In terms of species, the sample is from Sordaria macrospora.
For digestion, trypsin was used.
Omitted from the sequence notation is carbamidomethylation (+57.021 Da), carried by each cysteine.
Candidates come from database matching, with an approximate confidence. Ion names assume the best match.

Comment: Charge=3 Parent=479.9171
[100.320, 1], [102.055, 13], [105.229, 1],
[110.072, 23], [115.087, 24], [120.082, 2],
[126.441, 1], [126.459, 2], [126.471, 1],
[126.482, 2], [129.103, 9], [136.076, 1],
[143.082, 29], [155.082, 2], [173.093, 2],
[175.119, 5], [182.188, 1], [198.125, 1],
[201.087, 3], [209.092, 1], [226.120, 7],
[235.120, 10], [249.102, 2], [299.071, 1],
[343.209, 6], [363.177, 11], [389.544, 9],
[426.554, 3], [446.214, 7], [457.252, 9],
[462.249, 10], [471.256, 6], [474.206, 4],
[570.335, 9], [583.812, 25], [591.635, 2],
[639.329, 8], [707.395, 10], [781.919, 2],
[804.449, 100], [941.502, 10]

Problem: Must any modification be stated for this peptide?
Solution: No, none.

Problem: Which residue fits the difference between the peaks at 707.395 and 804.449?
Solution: The difference is 97.054, which corresponds to proline (P), residue mass 97.053.

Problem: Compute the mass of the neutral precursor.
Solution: 1436.729 Da = 3 × (m/z − 1.00728).

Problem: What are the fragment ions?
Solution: 175.119 -> y_1 | 343.209 -> y_3 | 457.252 -> y_4 | 570.335 -> y_5 | 707.395 -> y_6 | 804.449 -> y_7 | 941.502 -> y_8 | 471.256 -> y_8 2+ | 583.812 -> y_10 2+ | 389.544 -> y_10 3+ | 143.082 -> b_2 | 639.329 -> y_11-H2O 2+ | 115.087 -> a_2 | 173.093 -> int. AE-CO | 198.125 -> int. PQ-CO | 201.087 -> int. AE | 226.120 -> int. PQ | 235.120 -> int. HP | 363.177 -> int. PQH | 462.249 -> int. PHIN | 102.055 -> imm. E | 110.072 -> imm. H

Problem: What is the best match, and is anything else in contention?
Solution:
1. AAEPQHPHINPAR [confident]